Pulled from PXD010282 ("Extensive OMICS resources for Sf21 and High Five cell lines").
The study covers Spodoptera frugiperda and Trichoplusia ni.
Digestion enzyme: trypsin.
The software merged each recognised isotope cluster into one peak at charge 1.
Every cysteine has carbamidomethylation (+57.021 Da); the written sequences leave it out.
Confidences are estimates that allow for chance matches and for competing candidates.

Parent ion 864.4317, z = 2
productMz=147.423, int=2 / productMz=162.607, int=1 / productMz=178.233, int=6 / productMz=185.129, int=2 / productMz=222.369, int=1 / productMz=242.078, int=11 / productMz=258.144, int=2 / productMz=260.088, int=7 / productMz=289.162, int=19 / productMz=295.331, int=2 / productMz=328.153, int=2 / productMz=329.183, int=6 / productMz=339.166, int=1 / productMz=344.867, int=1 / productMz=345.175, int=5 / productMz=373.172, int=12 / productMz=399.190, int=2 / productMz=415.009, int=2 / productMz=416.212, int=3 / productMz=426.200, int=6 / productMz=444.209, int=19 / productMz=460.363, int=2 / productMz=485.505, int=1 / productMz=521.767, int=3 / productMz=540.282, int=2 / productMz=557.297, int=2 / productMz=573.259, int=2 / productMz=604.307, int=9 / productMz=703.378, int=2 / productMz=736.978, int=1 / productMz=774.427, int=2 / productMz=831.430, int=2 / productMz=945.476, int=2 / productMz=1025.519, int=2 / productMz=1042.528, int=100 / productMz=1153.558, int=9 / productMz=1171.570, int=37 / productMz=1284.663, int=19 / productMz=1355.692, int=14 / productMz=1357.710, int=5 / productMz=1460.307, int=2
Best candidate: DSGLAIEPNGAVTVDNR - 0.99
Precursor error: +0.1 ppm | Bond coverage: 10 of 16 | From protein: Apoptosis-inducing factor 3-like isoform X1 (LOC113503050, A0A7E5WIY0) | Location: 447-463
Peak labels: 185.129 (internal LA), 242.078 (b3-18), 258.144 (internal SGL), 260.088 (b3), 289.162 (y2), 329.183 (internal SGLA), 345.175 (a4), 373.172 (b4), 416.212 (a5), 426.200 (b5-18), 444.209 (b5), 521.767 (y10^2), 540.282 (internal PNGAVT), 557.297 (b6), 604.307 (y5), 703.378 (y6), 831.430 (y8), 945.476 (y9), 1042.528 (y10), 1153.558 (y11-18), 1171.570 (y11), 1284.663 (y12), 1355.692 (y13)